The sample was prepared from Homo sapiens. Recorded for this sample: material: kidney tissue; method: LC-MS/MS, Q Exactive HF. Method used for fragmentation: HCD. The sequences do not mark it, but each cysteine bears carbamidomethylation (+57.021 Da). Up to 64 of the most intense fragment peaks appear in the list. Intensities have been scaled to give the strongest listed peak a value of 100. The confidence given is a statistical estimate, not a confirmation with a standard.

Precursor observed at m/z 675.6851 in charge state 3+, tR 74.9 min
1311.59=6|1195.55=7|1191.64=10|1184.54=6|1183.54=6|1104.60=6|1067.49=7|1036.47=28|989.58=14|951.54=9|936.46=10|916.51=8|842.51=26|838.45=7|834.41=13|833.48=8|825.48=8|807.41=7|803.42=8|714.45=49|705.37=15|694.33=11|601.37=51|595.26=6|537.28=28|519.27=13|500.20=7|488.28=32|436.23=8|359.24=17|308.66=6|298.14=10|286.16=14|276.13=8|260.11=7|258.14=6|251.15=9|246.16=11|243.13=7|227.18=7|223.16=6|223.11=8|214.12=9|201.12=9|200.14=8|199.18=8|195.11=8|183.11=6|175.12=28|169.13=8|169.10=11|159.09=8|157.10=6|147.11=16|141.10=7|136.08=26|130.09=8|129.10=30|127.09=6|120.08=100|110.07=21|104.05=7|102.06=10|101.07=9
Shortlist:
#1 HIGQTPAESDFQLLEIAR, 99%
Mods: none
Calculated mass: 2024.0327 Da
Bonds covered: 14 of 17
Protein's organism: Homo sapiens
Precursor neutral mass: 2024.033 Da
Order taken from the database: H1-I2, G3-Q4, P6-A7
Fragment ions: 120.08 -> imm(F) | 601.37 -> y5 | 714.45 -> y6 | 488.28 -> y4 | 537.28 -> b5 | 175.12 -> y1 | 1036.47 -> b10 | 842.51 -> y7 | 110.07 -> imm(H) | 359.24 -> y3 | 705.37 -> b7 | 989.58 -> y8 | 834.41 -> b8 | 519.27 -> b5-18 | 169.10 -> internal PA | 246.16 -> y2 | 298.14 -> internal PAE | 1191.64 -> y10 | 102.06 -> imm(E) | 101.07 -> imm(Q) | 251.15 -> b2 | 199.18 -> internal LL-28 | 276.13 -> internal FQ | 825.48 -> y7-17 | 436.23 -> b4 | 243.13 -> internal LE | 500.20 -> internal PAESD | 227.18 -> internal LL | 141.10 -> internal PA-28 | 1184.54 -> b11 M+1 | 1183.54 -> b11 | 1311.59 -> b12 | 1104.60 -> y9 | 308.66 -> b6-18(2+) | 223.16 -> a2